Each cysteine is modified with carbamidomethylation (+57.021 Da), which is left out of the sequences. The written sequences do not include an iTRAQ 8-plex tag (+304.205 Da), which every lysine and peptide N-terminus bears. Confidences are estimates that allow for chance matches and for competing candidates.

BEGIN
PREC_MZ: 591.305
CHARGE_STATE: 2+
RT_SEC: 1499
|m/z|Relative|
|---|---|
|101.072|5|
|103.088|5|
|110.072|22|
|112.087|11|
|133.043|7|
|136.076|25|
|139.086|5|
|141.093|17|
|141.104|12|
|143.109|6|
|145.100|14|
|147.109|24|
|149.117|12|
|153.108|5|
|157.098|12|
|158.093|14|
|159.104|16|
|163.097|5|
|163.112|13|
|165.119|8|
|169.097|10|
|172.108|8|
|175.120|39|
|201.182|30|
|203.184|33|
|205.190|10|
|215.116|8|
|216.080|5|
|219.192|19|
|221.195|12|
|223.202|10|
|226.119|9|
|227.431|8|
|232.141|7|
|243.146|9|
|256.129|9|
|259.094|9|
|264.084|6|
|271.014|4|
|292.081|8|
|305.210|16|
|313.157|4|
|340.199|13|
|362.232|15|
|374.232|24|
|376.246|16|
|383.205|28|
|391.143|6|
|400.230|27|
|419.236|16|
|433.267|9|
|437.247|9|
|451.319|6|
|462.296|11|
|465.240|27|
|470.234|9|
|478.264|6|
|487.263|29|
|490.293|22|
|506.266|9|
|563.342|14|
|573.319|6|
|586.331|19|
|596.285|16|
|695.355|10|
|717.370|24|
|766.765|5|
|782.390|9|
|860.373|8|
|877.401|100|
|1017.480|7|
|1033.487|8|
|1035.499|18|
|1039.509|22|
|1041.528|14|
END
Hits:
* CMVSPAGR 0.99
Modifications: only the fixed ones | Formula: C41[13C]7H84N15[15N]O14S2 | Calculated monoisotopic mass: 1180.6000 Da | Share of listed intensity explained: 29% | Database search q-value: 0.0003 | Neutral mass: 1180.595 Da | Order taken from the database: P5-A6
Assignments: imm(R-17) (112.087); imm(C(cam)) (133.043); y1-17 (158.093); y1 (175.120); y2-17 (215.116); internal PAG (226.119); y2 (232.141); internal SPA (256.129); y4-17 (383.205); y4 (400.230); a1 (437.247); b1 (465.240); y5-17 (470.234); y5 (487.263); y6 (586.331); b2 (596.285); b3 (695.355); y7 (717.370); b4 (782.390)

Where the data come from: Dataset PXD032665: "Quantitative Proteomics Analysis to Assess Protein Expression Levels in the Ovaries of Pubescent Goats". organism=Capra hircus. Experimental condition: strain: Anhui white goat; material: ovary; itraq mix: prepubertal and pubertal ovaries. Proteolysis was carried out with trypsin. Instrument for these spectra: Q Exactive HF.